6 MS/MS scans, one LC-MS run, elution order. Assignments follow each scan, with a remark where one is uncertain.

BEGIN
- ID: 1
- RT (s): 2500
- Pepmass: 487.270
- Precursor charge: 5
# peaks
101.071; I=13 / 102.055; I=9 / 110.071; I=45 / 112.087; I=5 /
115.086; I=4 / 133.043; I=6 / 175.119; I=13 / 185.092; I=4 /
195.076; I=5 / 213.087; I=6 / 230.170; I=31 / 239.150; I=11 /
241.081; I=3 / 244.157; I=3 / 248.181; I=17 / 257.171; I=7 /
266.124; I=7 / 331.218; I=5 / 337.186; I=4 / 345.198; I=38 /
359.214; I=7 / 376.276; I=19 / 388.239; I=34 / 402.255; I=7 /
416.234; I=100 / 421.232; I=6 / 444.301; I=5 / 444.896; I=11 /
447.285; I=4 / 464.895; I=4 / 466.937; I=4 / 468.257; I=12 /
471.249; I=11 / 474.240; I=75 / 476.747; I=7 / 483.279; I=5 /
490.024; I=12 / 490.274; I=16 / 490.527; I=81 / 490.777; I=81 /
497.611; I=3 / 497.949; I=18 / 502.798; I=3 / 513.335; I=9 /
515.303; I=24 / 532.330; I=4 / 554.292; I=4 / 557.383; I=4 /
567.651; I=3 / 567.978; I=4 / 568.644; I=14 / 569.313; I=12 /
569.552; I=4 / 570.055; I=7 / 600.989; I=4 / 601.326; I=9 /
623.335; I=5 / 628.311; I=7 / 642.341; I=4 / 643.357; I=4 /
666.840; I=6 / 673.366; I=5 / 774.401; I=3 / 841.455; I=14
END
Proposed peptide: [TMT6plex]-EDVRPDTPRDEC[Carbamidomethyl]K[TMT6plex]K[TMT6plex] - 65%
Matched peaks: 376.276 (y1); 447.285 (y3++); 569.313 (y5++); 497.949 (y8+++); 568.644 (y10+++); 359.214 (b1); 474.240 (b2); 471.249 (b6++); 502.798 (y4-H2O++); 331.218 (a1); 102.055 (imm(E)); 112.087 (imm(R-NH3)); 133.043 (imm(C(cam))); 230.170 (whole tag)

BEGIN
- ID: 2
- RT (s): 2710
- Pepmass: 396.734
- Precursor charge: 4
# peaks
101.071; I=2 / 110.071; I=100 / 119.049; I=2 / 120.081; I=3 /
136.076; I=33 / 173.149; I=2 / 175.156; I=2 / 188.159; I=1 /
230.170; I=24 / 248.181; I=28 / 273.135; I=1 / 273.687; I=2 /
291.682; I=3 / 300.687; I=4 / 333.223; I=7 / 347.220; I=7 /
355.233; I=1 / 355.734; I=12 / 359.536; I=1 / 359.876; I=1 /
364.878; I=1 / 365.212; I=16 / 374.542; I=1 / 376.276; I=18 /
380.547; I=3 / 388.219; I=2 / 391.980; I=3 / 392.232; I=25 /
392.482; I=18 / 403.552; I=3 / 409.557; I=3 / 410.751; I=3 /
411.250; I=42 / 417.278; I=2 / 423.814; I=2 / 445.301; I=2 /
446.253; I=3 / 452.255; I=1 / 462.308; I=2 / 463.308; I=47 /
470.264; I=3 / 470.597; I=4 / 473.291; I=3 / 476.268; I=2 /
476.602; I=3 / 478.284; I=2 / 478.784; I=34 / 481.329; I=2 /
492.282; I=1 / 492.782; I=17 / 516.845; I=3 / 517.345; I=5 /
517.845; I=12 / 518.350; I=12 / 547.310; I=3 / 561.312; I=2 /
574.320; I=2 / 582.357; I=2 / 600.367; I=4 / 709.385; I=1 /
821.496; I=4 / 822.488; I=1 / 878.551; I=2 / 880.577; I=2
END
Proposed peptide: no confident match

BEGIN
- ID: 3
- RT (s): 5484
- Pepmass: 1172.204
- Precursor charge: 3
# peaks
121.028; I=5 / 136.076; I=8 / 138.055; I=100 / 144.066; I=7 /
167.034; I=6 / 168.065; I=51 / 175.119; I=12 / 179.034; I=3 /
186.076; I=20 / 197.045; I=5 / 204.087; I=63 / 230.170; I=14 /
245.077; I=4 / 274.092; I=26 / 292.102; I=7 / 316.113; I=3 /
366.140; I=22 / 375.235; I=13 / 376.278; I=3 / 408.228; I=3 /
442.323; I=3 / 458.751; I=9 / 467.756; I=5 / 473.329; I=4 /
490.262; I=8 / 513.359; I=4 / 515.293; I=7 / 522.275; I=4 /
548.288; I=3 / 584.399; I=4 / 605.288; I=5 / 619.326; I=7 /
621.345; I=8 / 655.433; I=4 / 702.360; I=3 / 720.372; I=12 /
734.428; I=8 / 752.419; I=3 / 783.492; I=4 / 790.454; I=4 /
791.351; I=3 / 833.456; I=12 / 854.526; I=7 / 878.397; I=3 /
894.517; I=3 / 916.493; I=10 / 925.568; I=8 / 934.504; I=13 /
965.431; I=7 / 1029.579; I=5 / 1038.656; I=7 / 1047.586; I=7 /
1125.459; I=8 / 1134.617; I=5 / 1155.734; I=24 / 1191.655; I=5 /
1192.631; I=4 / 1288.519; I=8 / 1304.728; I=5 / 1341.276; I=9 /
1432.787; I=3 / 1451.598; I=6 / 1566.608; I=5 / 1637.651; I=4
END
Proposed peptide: unassigned

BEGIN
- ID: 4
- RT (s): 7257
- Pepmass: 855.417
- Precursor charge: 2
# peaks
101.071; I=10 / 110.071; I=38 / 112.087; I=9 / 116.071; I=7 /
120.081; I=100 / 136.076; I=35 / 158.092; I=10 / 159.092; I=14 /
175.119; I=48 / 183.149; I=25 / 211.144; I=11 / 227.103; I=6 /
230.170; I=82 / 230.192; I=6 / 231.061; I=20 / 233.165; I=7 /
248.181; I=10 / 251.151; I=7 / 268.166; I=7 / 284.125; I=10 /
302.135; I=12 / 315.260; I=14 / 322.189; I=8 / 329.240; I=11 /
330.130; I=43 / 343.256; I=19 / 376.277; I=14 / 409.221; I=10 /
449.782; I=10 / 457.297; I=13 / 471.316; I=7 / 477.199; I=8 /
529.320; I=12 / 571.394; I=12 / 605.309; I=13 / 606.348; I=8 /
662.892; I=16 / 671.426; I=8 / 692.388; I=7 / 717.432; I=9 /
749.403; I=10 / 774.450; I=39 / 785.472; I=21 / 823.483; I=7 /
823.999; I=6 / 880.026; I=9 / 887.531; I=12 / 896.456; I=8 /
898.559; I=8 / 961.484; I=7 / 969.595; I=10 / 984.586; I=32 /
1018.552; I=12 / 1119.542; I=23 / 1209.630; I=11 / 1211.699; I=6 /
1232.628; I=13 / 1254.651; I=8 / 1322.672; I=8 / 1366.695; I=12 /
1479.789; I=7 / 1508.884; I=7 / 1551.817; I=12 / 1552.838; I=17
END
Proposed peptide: no reliable match

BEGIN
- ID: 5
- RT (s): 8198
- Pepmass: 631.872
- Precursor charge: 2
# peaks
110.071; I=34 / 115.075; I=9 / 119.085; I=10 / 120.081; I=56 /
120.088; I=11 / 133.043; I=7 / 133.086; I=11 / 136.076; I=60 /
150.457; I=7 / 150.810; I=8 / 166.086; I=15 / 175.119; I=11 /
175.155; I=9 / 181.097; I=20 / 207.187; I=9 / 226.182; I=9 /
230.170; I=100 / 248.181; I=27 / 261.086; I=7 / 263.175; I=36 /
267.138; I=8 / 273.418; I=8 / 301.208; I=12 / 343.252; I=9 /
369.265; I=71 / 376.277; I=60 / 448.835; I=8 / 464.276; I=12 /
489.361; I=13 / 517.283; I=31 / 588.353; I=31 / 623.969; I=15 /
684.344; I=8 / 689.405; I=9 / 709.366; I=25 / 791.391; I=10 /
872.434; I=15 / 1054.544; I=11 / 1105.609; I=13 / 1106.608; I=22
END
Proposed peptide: no reliable match

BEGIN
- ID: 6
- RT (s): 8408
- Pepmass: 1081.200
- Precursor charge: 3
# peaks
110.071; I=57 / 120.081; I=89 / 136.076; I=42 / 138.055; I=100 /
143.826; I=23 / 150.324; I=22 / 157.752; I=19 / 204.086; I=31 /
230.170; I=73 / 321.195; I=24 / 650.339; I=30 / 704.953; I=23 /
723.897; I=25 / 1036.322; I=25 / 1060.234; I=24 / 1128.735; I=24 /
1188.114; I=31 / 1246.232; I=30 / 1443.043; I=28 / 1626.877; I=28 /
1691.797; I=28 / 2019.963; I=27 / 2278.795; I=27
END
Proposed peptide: no confident match

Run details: The sample was obtained from Canis lupus. Conditions of this sample: material: serum. Proteolytic enzyme: trypsin. Instrument: Q Exactive.